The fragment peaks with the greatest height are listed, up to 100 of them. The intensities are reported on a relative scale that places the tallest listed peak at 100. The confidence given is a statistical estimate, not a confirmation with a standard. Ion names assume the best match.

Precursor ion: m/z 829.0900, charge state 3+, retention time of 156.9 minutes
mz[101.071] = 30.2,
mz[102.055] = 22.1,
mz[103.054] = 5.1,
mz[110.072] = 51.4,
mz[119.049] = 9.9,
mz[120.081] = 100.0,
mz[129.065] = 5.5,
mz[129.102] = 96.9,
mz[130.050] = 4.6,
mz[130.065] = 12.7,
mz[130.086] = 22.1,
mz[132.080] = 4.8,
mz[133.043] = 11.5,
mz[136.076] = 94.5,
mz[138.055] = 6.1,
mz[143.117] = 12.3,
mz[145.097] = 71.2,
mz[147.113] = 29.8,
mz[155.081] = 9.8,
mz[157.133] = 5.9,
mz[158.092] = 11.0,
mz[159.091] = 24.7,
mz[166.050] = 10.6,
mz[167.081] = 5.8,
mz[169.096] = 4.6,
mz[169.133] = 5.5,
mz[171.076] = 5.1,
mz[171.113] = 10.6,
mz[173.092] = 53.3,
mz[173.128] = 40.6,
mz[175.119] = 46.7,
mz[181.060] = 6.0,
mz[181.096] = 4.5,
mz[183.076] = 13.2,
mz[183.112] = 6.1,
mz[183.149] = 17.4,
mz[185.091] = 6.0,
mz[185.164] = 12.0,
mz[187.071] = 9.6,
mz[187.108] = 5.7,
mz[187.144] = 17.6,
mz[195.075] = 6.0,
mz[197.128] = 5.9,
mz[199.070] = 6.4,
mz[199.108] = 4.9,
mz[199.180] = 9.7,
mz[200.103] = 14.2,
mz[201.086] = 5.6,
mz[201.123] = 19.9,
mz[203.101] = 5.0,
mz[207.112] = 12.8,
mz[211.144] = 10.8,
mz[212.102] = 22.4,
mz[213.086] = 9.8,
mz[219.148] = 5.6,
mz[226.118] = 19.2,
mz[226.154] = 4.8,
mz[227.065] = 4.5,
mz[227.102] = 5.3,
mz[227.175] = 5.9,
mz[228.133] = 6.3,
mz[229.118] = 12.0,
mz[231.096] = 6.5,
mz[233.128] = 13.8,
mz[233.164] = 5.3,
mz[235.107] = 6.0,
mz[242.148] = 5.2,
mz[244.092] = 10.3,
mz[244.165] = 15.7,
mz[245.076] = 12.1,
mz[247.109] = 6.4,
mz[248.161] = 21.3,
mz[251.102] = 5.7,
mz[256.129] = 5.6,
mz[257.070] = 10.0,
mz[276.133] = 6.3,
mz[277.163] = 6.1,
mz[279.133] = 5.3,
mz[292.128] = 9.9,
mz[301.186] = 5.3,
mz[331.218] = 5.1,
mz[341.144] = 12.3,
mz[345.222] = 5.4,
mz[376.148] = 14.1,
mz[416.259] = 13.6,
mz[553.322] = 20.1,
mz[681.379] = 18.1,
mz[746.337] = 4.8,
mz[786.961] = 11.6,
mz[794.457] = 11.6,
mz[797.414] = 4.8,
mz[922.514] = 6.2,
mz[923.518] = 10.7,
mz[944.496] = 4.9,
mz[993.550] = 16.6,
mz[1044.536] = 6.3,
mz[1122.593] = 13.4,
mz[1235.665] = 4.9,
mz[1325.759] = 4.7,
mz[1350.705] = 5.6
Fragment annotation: y1 at 175.12; y3 at 345.22; y4 at 416.26; y5 at 553.32; y5(2+) at 277.16; y6 at 681.38; y7 at 794.46; y8 at 922.51; y9 at 993.55; y10 at 1122.59; y11 at 1235.67; y12 at 1350.71; b2 at 173.09; b13(2+) at 746.34; y1-NH3 at 158.09; y17-NH3(2+) at 944.50; b2-H2O at 155.08; a2 at 145.10; int(AGL) at 242.15; Q immonium at 101.07; E immonium at 102.06; H immonium at 110.07; Y immonium at 136.08; y8 13C at 923.52
Match: TAEDYQALNKDIEAQLQHAGLR selected as M+1
Posterior probability: 0.85
Other candidates: something unlisted (prob. 0.15)
Mods: none
Monoisotopic mass: 2483.2405 Da
Explained intensity: 37%
Protein match: GDH/6PGL endoplasmic bifunctional protein (H6PD, O95479)
Species: Homo sapiens
Neutral mass: 2484.248 Da (M+1 peak)
Stretches of unproven order: T1-A2, E3-K10, G20-L21

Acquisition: Taxon: Homo sapiens. Sample details: strain: HUVEC (primary human umbilical vein endothelial cells); material: endothelial cells; treatment: interleukin 1-beta; extract: cytoplasmic fraction; method: Q Exactive, data-dependent acquisition, label-free. Proteins were digested with trypsin. These are HCD spectra.